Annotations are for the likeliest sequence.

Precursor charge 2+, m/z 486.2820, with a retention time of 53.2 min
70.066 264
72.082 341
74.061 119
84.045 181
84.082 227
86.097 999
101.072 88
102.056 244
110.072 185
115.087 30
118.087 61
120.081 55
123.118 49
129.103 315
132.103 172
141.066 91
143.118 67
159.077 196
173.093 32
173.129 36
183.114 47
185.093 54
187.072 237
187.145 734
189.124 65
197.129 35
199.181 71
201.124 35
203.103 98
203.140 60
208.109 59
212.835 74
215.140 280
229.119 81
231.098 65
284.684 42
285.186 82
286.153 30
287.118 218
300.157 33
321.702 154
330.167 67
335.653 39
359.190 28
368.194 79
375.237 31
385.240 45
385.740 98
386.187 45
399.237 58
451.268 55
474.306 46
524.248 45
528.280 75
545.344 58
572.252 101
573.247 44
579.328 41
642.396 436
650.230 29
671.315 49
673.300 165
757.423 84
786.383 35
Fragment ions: 118.09 = y1, 375.24 = y3, 474.31 = y4, 545.34 = y5, 642.40 = y6, 321.70 = y6^2, 757.42 = y7, 215.14 = b2, 330.17 = b3, 201.12 = y2-18, 197.13 = b2-18, 74.06 = a1, 187.15 = a2, 229.12 = LD internal, 70.07 = imm. P, 72.08 = imm. V, 86.10 = imm. L/I
Assignment: TLDPAVRTV
Est. probability: 0.99
Other possibilities: none
PTMs: none; Monoisotopic mass: 970.5447 Da; Matched intensity: 47%; Bond coverage: 6 of 8; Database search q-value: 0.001; Precursor neutral mass: 970.549 Da; Stretches of unproven order: T1-L2, R7-T8

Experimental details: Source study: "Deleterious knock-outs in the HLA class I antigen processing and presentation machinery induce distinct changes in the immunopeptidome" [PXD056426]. Source species: Homo sapiens. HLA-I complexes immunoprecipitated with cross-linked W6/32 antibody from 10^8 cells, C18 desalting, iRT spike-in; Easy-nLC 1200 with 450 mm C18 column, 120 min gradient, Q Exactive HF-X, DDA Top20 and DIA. Conditions of this sample: strain: HAP1; material: cultured cells; extract: HLA class I immunopeptides (W6/32 immunoprecipitation). There was no protease digestion in this experiment. Fragmentation mode: HCD.